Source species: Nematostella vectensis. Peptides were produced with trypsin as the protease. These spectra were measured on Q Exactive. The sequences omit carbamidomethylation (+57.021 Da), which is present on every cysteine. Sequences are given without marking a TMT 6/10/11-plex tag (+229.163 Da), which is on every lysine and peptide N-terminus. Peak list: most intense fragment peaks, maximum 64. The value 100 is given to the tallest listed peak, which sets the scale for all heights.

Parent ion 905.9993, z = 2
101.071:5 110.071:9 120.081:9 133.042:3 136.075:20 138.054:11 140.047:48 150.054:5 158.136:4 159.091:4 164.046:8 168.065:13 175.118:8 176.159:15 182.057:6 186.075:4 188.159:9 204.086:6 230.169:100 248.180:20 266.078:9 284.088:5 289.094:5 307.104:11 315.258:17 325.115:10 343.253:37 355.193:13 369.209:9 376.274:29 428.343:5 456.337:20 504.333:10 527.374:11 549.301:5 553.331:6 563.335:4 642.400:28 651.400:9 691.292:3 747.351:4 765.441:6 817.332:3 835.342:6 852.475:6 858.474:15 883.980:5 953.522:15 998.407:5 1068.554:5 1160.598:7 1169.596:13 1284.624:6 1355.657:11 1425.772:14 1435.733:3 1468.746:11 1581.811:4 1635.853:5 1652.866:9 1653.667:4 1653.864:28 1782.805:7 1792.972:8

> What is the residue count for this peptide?
Its length is 12 residues.

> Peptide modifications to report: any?
Negative.

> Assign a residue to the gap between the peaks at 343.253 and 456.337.
The gap amounts to 113.084; the matching residue is leucine or isoleucine (L/I) at residue mass 113.084.

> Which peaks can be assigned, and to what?
y1 +K 376.274; y2 +Q 504.333; y3 +F 651.400; y4 +N 765.441; y5 +S 852.475; y6 +T 953.522; y7 +D 1068.554; y8 +T 1169.596; y9 +D 1284.624; y10 +A 1355.657; y11 +L 1468.746; b1 +L 343.253; b2 +L 456.337; b3 +A 527.374; b4 +D 642.400; b6 +TD 858.474; b9 +TSN 1160.598; b11 +FQ 1435.733; a1 315.258; a2 428.343; immonium Q 101.071; immonium F 120.081; cleaved tag 230.169

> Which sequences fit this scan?
LLADTDTSNFQK
Chance of being right: 0.99
Other possibilities: none

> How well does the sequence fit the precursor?
theoretical_mz=906.0012; error=-2.1 ppm.

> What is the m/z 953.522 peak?
m/z 953.522: y6, the last 6 residues (TSNFQK), charge 1+.

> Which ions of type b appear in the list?
b1, b2, b3, b4, b6, b9 and b11.

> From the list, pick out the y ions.
y1, y2, y3, y4, y5, y6, y7, y8, y9, y10 and y11.